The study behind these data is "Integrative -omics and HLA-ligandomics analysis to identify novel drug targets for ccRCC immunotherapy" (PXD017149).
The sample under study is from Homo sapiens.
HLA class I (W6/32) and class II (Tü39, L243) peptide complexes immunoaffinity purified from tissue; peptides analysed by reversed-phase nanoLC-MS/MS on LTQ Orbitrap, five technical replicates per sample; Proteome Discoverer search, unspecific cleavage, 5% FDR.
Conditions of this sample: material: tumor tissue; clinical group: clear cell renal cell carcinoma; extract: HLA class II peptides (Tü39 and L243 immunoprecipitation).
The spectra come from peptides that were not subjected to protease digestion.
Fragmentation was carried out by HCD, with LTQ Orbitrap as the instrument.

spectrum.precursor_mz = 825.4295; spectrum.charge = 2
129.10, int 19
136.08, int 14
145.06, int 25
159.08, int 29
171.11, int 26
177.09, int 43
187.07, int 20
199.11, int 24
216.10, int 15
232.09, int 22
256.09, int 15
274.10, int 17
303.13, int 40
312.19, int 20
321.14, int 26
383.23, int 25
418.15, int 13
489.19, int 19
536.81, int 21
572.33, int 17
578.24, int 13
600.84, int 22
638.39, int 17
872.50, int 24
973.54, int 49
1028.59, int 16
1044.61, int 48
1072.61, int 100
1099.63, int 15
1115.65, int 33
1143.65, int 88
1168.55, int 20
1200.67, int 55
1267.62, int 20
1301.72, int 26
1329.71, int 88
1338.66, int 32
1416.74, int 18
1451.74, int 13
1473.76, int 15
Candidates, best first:
  TPIAVRFSTVAGESGSA (99%)
Modifications: none
Precursor mass error: +1.5 ppm
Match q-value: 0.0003
Observed mass: 1648.844 Da
Residues whose order the peaks leave open: T1-P2, F7-S8, S16-A17
Matched peaks:
145.06 internal SG
159.08 y2-H2O
171.11 a2
177.09 y2
187.07 internal GE
199.11 b2
216.10 y3-H2O
232.09 internal SGS
256.09 internal GES-H2O
274.10 internal GES
303.13 y4-H2O
312.19 b3
321.14 y4
383.23 b4
489.19 y6-H2O
536.81 b10²⁺
572.33 b11²⁺
578.24 y7
600.84 b12²⁺
638.39 b6
872.50 b8
973.54 b9
1044.61 a10
1072.61 b10
1115.65 a11
1143.65 b11
1168.55 y12
1200.67 b12
1267.62 y13
1301.72 a13
1329.71 b13
1338.66 y14
1416.74 b14
1451.74 y15
1473.76 b15